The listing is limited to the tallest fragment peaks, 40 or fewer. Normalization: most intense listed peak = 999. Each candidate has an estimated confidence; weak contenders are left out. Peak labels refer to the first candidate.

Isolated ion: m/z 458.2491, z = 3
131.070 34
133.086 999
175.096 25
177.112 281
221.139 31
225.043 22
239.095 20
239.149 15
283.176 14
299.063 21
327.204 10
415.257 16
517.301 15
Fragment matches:
y5+: 517.30
Peptide candidates:
#1 INISDEAIEAAVK: tentative, 60%
#2 none of these: tentative, 40%
Observed mass: 1371.725 Da

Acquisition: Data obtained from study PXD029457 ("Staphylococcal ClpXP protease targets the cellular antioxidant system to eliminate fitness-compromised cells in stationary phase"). Organism: Staphylococcus aureus. 100 µg protein reduced (DTT), alkylated (iodoacetamide), trypsin digested, C18 cleaned; 500 ng on 50 cm PepMap C18 nanoLC, 155 min gradient; Orbitrap Fusion Lumos DDA, HCD, MS1 120k, MS2 30k. Proteolytic enzyme: trypsin. Spectrometer: Orbitrap Fusion Lumos.